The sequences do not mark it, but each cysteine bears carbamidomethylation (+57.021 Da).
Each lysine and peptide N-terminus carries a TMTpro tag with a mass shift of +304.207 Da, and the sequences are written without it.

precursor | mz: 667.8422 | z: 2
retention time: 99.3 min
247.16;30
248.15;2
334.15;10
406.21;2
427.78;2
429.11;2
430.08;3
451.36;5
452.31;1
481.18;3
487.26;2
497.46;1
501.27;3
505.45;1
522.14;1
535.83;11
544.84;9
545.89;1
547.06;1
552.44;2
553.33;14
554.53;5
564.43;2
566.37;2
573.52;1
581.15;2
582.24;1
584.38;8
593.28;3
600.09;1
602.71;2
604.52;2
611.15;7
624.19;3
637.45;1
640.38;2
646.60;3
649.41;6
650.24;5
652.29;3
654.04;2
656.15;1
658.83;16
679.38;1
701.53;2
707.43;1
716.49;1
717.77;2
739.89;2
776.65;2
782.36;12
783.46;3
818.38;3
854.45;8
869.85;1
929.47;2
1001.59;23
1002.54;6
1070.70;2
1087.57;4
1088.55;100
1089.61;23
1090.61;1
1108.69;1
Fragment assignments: y(2) +PM 247.16, y(3) +S 334.15, y(4) +F 481.18, y(7) +PGF 782.36, y(8) +F 929.47, b(2) +TF 553.33, b(4) +PG 707.43, b(5) +F 854.45, b(6) +F 1001.59, b(7) +S 1088.55, precursor-H2O++ 658.83, y(7) iso1 783.46, b(6) iso1 1002.54, b(7) iso1 1089.61
Possible peptides:
- TFPGFFSPM (0.99)
Modifications: only the fixed ones
Elemental formula: C59[13C]7H92N10[15N]2O15S
Theoretical neutral mass: 1333.6701 Da
Precursor mass error: -0.2 ppm
Share of listed intensity explained: 65%
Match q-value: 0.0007
Taxon: Homo sapiens
Observed mass: 1333.670 Da
Specificity: one end was not made by the enzyme

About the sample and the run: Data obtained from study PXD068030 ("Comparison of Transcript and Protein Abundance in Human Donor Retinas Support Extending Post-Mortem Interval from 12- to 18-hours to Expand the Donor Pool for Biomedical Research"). Material from Homo sapiens was analysed. The study tested whether extending the post-mortem interval from 12 to 18 hours changes transcript and protein abundance in human donor retinas. Paired eyes from 7 donors were used: the right eye retina was preserved at 12 hours and the left eye at 18 hours. Proteins were measured by TMTpro 16-plex quantitative proteomics, with all samples in one multiplex split into high-pH fractions. Sample conditions: material: retina (macular punch inferior to fovea); mixed in multiplex: post-mortem interval 12 h and 18 h, 7 donors; fraction: high pH fraction 32% acetonitrile. The digestion used trypsin. Spectra from Orbitrap Eclipse, fragmentation method CID. MS2 resolution: low (0.5 m/z tolerance).